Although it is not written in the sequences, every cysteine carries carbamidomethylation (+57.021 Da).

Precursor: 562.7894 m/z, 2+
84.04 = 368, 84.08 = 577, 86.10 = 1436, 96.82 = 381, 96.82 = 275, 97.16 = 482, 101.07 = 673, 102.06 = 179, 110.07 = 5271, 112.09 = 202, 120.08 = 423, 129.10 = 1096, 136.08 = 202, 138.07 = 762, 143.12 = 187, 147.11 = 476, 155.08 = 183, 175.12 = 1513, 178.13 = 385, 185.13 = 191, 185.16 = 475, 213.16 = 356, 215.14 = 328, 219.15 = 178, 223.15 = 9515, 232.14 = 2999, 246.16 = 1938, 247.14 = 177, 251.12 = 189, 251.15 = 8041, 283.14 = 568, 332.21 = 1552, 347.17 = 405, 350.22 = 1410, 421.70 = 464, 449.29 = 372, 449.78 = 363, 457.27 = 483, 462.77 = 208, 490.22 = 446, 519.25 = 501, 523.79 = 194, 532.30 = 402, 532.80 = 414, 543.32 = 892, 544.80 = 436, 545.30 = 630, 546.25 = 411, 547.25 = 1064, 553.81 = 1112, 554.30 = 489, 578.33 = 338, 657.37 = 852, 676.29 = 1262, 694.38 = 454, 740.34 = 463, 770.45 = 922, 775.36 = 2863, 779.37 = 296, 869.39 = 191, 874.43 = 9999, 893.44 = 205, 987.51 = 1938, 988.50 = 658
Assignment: HIVVEAEDGR, 99%
Modified residues: none; Elemental formula: C47H77N15O17; Matched intensity: 71%; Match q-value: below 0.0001; Order not fixed by the main ion series: A6-E7
Identified fragments: 175.12 [y1], 232.14 [y2], 347.17 [y3], 547.25 [y5], 676.29 [y6], 775.36 [y7], 874.43 [y8], 987.51 [y9], 251.15 [b2], 350.22 [b3], 449.29 [b4], 578.33 [b5], 893.44 [b8], 332.21 [b3-18], 223.15 [a2], 185.16 [internal IV-28], 213.16 [internal IV], 84.04 [immonium E-18], 86.10 [immonium L/I], 102.06 [immonium E], 110.07 [immonium H], 112.09 [immonium R-17]

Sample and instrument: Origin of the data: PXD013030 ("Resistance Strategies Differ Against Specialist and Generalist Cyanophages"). Conditions of this sample: organism: Synechococcus; treatment: cyanophage infection. The protease here was trypsin. The peptide ions were fragmented by HCD; the mass spectrometer was Q Exactive.